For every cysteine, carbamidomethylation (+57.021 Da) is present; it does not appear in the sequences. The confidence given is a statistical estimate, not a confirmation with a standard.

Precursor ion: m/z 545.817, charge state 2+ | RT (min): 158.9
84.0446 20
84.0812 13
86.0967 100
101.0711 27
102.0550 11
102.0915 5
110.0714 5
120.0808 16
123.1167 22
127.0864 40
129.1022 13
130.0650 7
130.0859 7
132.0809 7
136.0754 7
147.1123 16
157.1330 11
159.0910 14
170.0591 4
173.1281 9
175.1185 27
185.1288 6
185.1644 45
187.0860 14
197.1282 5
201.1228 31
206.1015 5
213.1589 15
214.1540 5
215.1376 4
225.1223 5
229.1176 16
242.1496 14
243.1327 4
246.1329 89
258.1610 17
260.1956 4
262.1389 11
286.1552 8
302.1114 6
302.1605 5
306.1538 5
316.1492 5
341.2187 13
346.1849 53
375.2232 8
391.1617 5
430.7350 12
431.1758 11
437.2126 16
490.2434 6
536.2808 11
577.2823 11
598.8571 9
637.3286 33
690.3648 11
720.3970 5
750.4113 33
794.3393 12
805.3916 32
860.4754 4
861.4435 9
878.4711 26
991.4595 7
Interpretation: VLQLTVFDR - high
Modifications: none | Molecular formula: C50H83N13O14 | Monoisotopic mass: 1089.6182 Da | Cleavages seen: 6 of 8 | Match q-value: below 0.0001 | Taxon: Danio rerio | Residues the ladder does not order: V1-L2, F7-D8
Interpreted peaks: 84.0446 [Imm-Q-NH3]; 86.0967 [Imm-L/I]; 101.0711 [Imm-Q]; 120.0808 [Imm-F]; 175.1185 [y1]; 185.1644 [a2]; 213.1589 [b2]; 341.2187 [b3]; 430.7350 [y7-H2O²⁺]; 437.2126 [y3]; 536.2808 [y4]; 637.3286 [y5]; 750.4113 [y6]; 861.4435 [y7-NH3]; 878.4711 [y7]

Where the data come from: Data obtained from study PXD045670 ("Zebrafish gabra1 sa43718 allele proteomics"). The origin of the sample is Danio rerio. Proteomics of whole brain homogenates from zebrafish larvae carrying the gabra1 sa43718 nonsense allele compared with wildtype siblings. Pools of nine brains per genotype with two biological replicates were analysed to find proteins with abnormal expression after loss of gabra1 function. Experimental condition: material: whole brain homogenate. Protease: trypsin. Instrument | Q Exactive.